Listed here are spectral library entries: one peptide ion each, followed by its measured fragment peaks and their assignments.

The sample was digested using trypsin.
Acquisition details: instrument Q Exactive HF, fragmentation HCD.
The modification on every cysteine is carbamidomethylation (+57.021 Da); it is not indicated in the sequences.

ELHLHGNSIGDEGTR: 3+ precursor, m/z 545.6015
101.072:44
110.072:176 [imm H]
129.103:119
130.065:67
147.113:39
158.093:68 [y1-NH3]
159.092:103
173.129:109 [int(SI-CO)]
175.119:407 [y1]
197.129:72
201.124:67 [int(SI)]
215.139:148 [a2]
223.155:49 [int(LH-CO)]
225.124:40 [b2-H2O]
228.099:60
242.150:60
251.151:110 [int(LH)]
287.136:88
292.669:46
306.666:58 [b5-H2O(2+)]
314.652:47
323.657:67
333.189:158 [y3]
357.688:56
362.183:93 [b3-H2O]
378.202:44
380.193:58 [b3]
392.199:143 [b7-H2O(2+)]
401.204:133 [b7(2+)]
421.717:77
422.211:44
426.710:165
435.715:242 [b8-H2O(2+)]
444.221:77 [y4-H2O]
444.721:131 [b8(2+)]
462.231:444 [y4]
469.747:85
475.267:55 [b4-H2O]
478.261:47
478.754:47
479.199:47
487.267:42
493.277:41 [b4]
507.710:92
510.267:104
527.295:584
527.856:75
528.277:267
571.763:46 [y11(2+)]
577.261:111 [y5]
580.258:74
616.272:40 [y6-H2O]
634.280:999 [y6]
681.305:93
696.835:41 [y13(2+)]
747.367:119 [y7]
783.391:44 [b7-H2O]
801.403:38 [b7]
834.395:88 [y8]
852.410:83
870.426:175 [b8-H2O]
888.435:60 [b8]
1005.457:74 [y10]
1142.517:41 [y11]
Posterior probability: 99%

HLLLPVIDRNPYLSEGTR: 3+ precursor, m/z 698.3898
110.071:632 [imm H]
120.080:79
129.101:45
130.086:17
133.060:16
136.075:57 [imm Y]
138.065:16
143.117:14
147.112:26
158.092:19 [y1-NH3]
159.091:18
169.133:29 [int(PV-CO)]
173.128:14 [int(LS-CO)]
175.118:72 [y1]
178.133:58
183.148:14 [int(LP-CO)]
187.107:18
197.128:25 [int(PV)]
199.179:51 [int(LL-CO)]
201.123:16 [int(LS)]
203.066:19
206.128:14
207.112:14
211.143:14 [int(LP)]
220.092:23
223.154:531 [a2]
227.174:40 [int(LL)]
234.123:14
235.107:16
251.149:600 [b2]
333.187:85 [y3]
346.222:213 [b3-H2O]
346.244:13
364.232:183 [b3]
425.238:15 [int(PVID)]
449.322:27 [a4]
477.315:92 [b4]
549.260:18 [y5]
564.312:14
596.804:211 [y10(2+)]
602.358:21
662.343:15 [y6]
692.383:25 [precursor-H2O(3+)]
692.713:50 [precursor-NH3(3+)]
711.361:18
760.898:22
800.405:63 [y14-NH3(2+)]
808.919:567 [y14(2+)]
856.950:26 [y15-NH3(2+)]
862.446:15
865.460:231 [y15(2+)]
865.962:304 [y15(2+) isotope]
913.000:15 [y16-H2O(2+)]
913.497:22 [y16-NH3(2+)]
922.002:803 [y16(2+)]
922.506:999 [y16(2+) isotope]
923.462:29
970.040:15
978.543:305 [y17(2+)]
1036.499:44 [y9]
1161.594:19
1284.652:13
1290.603:13 [y11-NH3]
1510.821:15
Posterior probability: 99%

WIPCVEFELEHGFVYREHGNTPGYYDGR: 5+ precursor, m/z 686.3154
110.071:156 [imm H]
115.086:89
120.080:136 [imm F]
129.102:44
130.065:93
132.080:46
136.075:332 [imm Y]
141.101:64
155.081:42 [int(PG)]
159.091:171 [imm W]
169.096:44
175.118:47 [y1]
187.086:169
188.069:72
200.142:157
215.138:43
227.153:114
230.095:183 [int(PC-CO)]
232.110:94
232.139:457 [y2]
255.148:341
258.089:337 [int(PC)]
266.147:48
272.174:999 [a2]
283.142:65
300.169:128 [b2]
347.165:121 [y3]
357.156:98 [int(PCV)]
414.186:186 [y7(2+)]
435.261:101
486.199:72 [int(PCVE)]
503.293:45
510.228:198 [y4]
673.291:113 [y5]
701.426:45
708.989:98 [y18(3+)]
730.311:198 [y6]
734.328:60
753.341:57
762.008:69
762.320:47
762.679:53
768.011:62
782.850:190
783.100:262
783.351:230
790.031:63
819.367:52
827.364:270 [y7]
869.516:199
881.731:61 [y22(3+)]
918.746:43
924.748:89 [y23(3+)]
957.769:139 [y24(3+)]
965.941:59 [y16(2+)]
994.450:251 [y17(2+)]
1004.427:43
1005.439:62
1011.115:125 [y25(3+)]
1062.978:133 [y18(2+)]
1090.576:74
1101.001:42
1127.502:58 [y19(2+)]
1189.644:68
Posterior probability: 99%

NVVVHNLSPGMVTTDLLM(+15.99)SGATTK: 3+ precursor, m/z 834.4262
104.053:189 [imm M]
110.071:136 [imm H]
120.081:241
129.102:323 [y1-H2O]
130.086:248 [y1-NH3]
131.081:176
136.075:999
147.112:313 [y1]
155.081:251 [int(PG)]
172.108:113
173.128:106 [int(LS-CO)]
175.119:121
185.091:139 [int(SP)]
186.123:559 [a2]
201.123:226 [int(LS)]
214.118:233 [b2]
244.165:212
248.159:185 [y2]
249.159:146
258.108:99
261.155:135
277.154:94
283.139:231
286.121:218 [int(PGM)]
300.118:101 [int(TTD-H2O)]
313.186:225 [b3]
318.128:135 [int(TTD)]
349.206:218 [y3]
357.194:99
385.189:138 [int(PGMV)]
452.225:90 [int(HNLS)]
477.266:204 [y5]
509.276:182 [b10(2+)]
549.310:120 [b5]
564.297:456 [y6]
574.795:167 [b11(2+)]
614.848:432
624.330:106 [b12(2+)]
647.336:216 [y7-CH4SO]
663.356:200 [b6]
702.311:167
711.332:576 [y7]
760.420:194 [y8-CH4SO]
776.439:345 [b7]
824.416:544 [y8]
845.460:279 [b8-H2O]
863.471:777 [b8]
937.500:232 [y9]
988.529:174 [y10-CH4SO]
1017.544:501 [b10]
1034.535:99
1052.526:403 [y10]
1089.577:210 [y11-CH4SO]
1120.586:106 [a11]
1148.586:556 [b11]
1150.575:99
1153.573:352 [y11]
1190.625:279 [y12-CH4SO]
1228.684:119
1247.654:195 [b12]
1248.657:206 [b12 isotope]
1254.620:450 [y12]
1256.617:102
1353.683:90 [y13]
Posterior probability: 99%

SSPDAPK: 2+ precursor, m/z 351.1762
100.076:50
101.060:140
101.071:97
102.055:375
115.087:66
120.081:182
127.050:81
129.066:659
129.102:446 [y1-H2O]
130.086:328 [y1-NH3]
133.061:51
136.076:64
141.102:52
145.061:130
145.097:45
147.077:979 [a2]
147.113:648 [y1]
155.081:167
157.097:56 [int(SP-CO)]
158.093:61
167.081:67 [int(SP-H2O)]
173.056:266
173.092:54
175.072:408 [b2]
175.119:241
177.102:130
183.077:52
185.092:77 [int(SP)]
191.118:153
197.129:49
198.088:59
203.103:50
204.134:83
213.087:218 [int(PD)]
226.155:216 [y2-H2O]
244.166:889 [y2]
248.160:44
250.167:51
255.144:54
264.145:999 [y5(2+)]
265.632:103
272.171:78
284.124:292 [int(PDA)]
287.155:96
294.181:47
315.203:457 [y3]
315.688:62
329.193:388
352.893:56
352.912:77
368.925:137
370.902:184
381.177:75 [int(PDAP)]
399.188:44
430.230:411 [y4]
433.205:55
440.225:108
458.236:348
509.272:59 [y5-H2O]
520.251:160
527.283:953 [y5]
529.273:102
530.255:105
586.295:56
Posterior probability: 99%

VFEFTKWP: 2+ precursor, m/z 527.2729
102.055:14 [imm E]
116.070:351 [y1]
120.080:999 [imm F]
129.102:404
130.065:24
132.080:27
136.075:29
159.091:104 [imm W]
170.059:14
173.127:14
175.118:14
180.112:14
183.148:16
186.090:12
201.122:14
212.138:49 [int(TK-H2O)]
219.148:744 [a2]
221.127:20 [int(FT-CO)]
230.149:279 [int(TK)]
231.112:30 [int(FT-H2O)]
247.143:195 [b2]
249.122:167 [int(FT)]
259.106:19 [int(FE-H2O)]
270.158:37
277.117:159 [int(FE)]
285.122:94
298.154:27
303.151:13
314.148:13
315.179:36 [int(KW)]
332.690:20
359.205:26 [int(FTK-H2O)]
360.153:47 [int(EFT-H2O)]
376.184:58 [b3]
377.216:79 [int(FTK)]
378.163:42 [int(EFT)]
398.216:14 [int(TKW-H2O)]
416.227:82 [int(TKW)]
424.184:27 [int(FEF)]
430.242:33 [y3]
470.237:44
488.247:44
506.258:56 [int(EFTK)]
507.220:21
525.231:27 [int(FEFT)]
531.290:19 [y4]
535.299:25
545.279:48
563.295:164 [int(FTKW)]
567.322:33
646.331:19
653.325:15
656.315:29
664.330:42
674.326:153
678.358:24 [y5]
692.336:178
805.416:13
807.398:16 [y6]
811.411:17
821.395:32
839.405:64
920.456:14 [b7-H2O]
938.471:19 [b7]
Posterior probability: 99%